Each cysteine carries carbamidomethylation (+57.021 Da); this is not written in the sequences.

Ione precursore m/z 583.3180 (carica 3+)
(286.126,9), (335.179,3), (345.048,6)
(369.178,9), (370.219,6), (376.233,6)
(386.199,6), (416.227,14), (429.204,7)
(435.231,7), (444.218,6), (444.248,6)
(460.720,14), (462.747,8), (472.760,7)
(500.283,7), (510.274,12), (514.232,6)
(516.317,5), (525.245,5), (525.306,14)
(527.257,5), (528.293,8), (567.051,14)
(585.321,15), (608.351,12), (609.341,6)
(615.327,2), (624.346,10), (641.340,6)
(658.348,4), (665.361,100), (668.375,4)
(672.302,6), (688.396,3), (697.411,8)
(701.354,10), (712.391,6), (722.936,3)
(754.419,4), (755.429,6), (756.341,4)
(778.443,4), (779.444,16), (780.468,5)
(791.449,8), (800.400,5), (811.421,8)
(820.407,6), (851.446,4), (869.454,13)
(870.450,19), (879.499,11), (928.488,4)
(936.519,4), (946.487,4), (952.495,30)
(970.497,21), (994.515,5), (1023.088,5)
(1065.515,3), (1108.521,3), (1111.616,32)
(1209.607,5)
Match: IGHYILGDTLGVGTFGK, high
Error: +1.0 ppm
Explained intensity: 36%
Backbone bonds with an ion: 6 of 16
Source protein: 5'-AMP-activated protein kinase catalytic subunit alpha-1 (PRKAA1, Q13131)
Organism: Homo sapiens
Identified fragments: b(8)^2+ (435.23) | y(6) (608.35) | y(7) (665.36) | b(6) (697.41) | b(7) (754.42) | y(8) (778.44) | b(8)-H2O (851.45) | b(8) (869.45) | y(9) (879.50) | b(9)-H2O (952.50) | b(9) (970.50) | y(10) (994.52)

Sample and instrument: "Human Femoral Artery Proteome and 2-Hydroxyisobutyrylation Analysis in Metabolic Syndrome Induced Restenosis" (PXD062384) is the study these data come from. Taxonomy: Homo sapiens. Peptides were generated by digestion with trypsin. The experiment used timsTOF Pro as its mass spectrometer. Where isotope peaks gave a fragment's charge, it was converted to its singly charged m/z.